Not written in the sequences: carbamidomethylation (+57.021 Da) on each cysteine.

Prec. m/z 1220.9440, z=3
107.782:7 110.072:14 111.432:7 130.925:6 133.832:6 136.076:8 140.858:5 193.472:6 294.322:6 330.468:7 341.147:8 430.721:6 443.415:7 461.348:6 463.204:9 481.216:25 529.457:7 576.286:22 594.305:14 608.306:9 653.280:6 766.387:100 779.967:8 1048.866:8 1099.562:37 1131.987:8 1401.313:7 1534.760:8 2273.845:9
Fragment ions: 766.387 y6; 1099.562 y9; 481.216 b4; 594.305 b5; 608.306 b11++; 463.204 b4-H2O; 576.286 b5-H2O; 341.147 internal PQD; 110.072 immonium H; 136.076 immonium Y
Putative peptide: [+43.0058]-AQHTLPQDPAIVQSSLGSASASPFQPHVPYSPFR [35%]
Precursor neutral mass: 3659.810 Da

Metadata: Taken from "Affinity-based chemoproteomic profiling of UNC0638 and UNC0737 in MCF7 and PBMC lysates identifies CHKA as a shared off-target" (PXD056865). Sample organism: Homo sapiens. Conditions of this sample: strain: MCF7; material: whole cell lysate; extract: affinity pull-down on immobilised UNC0965 (biotinylated UNC0638). The protease used was trypsin. Measurements were performed with Q Exactive as the instrument. The software merged each recognised isotope cluster into one peak at charge 1.